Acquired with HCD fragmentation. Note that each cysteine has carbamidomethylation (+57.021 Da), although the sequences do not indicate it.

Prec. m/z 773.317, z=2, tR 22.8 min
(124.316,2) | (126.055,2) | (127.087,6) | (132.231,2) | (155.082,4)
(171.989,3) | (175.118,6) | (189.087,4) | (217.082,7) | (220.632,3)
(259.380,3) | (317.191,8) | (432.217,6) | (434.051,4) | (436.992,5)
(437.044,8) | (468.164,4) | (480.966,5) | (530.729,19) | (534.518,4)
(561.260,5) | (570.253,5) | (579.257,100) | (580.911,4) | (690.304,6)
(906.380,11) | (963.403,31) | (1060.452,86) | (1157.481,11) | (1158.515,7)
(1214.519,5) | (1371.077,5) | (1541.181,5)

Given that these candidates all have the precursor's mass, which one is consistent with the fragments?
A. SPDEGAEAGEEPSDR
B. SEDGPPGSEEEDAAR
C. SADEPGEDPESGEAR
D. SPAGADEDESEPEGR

B: SEDGPPGSEEEDAAR. b and y ions matched: 3 for A, 12 for B, 2 for C and 1 for D.

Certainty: 0.99
Peaks accounted for: 579.257 -> y_11^2+, 1060.452 -> y_10, 963.403 -> y_9, 530.729 -> y_10^2+, 906.380 -> y_8, 317.191 -> y_3, 217.082 -> b_2, 432.217 -> y_4, 127.087 -> int(GP-28), 690.304 -> y_6, 175.118 -> y_1, 1214.519 -> y_12, 561.260 -> y_5, 570.253 -> y_11-18^2+, 155.082 -> int(GP), 468.164 -> b_5-18, 189.087 -> a_2